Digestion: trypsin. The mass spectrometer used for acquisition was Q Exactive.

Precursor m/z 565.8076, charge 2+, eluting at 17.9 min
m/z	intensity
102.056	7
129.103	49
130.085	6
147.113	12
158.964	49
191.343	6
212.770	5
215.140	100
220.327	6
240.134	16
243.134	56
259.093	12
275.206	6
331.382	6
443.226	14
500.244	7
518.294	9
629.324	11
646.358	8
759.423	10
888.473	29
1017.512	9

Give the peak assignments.
147.11: y_1 +K
275.21: y_2 +K
518.29: y_4 +NE
646.36: y_5 +Q
759.42: y_6 +I
888.47: y_7 +E
1017.51: y_8 +E
243.13: b_2 +IE
129.10: y_1-H2O
130.09: y_1-NH3
629.32: y_5-NH3
215.14: a_2
259.09: internal EE
500.24: internal QNEK
102.06: immonium E

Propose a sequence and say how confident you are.
IEEIQNEKK
ID confidence: high, 99%

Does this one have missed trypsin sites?
1 found, after K8.

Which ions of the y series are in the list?
y1, y2, y4, y5, y6, y7 and y8.

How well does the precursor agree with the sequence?
Compared with the calculated m/z (565.8062), the error amounts to +2.4 ppm.